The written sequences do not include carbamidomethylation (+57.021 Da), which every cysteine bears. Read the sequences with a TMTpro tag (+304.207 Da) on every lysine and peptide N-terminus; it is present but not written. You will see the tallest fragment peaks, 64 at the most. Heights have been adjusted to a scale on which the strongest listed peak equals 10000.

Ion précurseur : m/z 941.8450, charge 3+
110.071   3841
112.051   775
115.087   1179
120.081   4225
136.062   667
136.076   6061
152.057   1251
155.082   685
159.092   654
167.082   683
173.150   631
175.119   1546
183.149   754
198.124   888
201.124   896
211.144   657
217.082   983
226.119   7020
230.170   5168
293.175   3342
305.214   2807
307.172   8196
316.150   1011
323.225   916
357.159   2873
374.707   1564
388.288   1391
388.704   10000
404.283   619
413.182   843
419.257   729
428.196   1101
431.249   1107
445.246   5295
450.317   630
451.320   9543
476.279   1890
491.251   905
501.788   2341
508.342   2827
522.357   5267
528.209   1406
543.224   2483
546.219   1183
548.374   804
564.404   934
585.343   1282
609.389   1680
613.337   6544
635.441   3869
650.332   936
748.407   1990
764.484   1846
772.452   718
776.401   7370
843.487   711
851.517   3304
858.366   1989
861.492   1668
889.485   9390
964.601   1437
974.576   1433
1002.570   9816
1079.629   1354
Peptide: NGHYIIPQMADSLDLSELAK - 99%
Elemental formula: C113[13C]14H205N27[15N]4O38S | Mass error: -0.1 ppm | Share of listed intensity explained: 75% | Backbone bonds with an ion: 13 of 19 | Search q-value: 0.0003 | Organism: Homo sapiens | Observed mass: 2822.513 Da
Annotated peaks:
451.320: y1
522.357: y2
635.441: y3
764.484: y4
851.517: y5
964.601: y6
1079.629: y7
419.257: b1
476.279: b2
613.337: b3
307.172: b3++
776.401: b4
388.704: b4++
889.485: b5
445.246: b5++
1002.570: b6
501.788: b6++
585.343: a3
748.407: a4
861.492: a5
974.576: a6
183.149: IP-CO internal
198.124: PQ-CO internal
201.124: SL internal
211.144: IP internal
217.082: SE internal
226.119: PQ internal
316.150: DSL internal
357.159: PQM internal
428.196: PQMA internal
543.224: PQMAD internal
110.071: H immonium
136.076: Y immonium
305.214: tag ion

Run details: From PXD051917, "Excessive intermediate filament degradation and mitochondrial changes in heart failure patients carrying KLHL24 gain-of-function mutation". Sample species: Homo sapiens. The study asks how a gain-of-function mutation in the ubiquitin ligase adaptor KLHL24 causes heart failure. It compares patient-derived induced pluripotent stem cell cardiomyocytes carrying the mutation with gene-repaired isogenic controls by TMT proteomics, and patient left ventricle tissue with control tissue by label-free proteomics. The peptides come from proteins digested with trypsin. These are HCD spectra acquired on Orbitrap Exploris 480.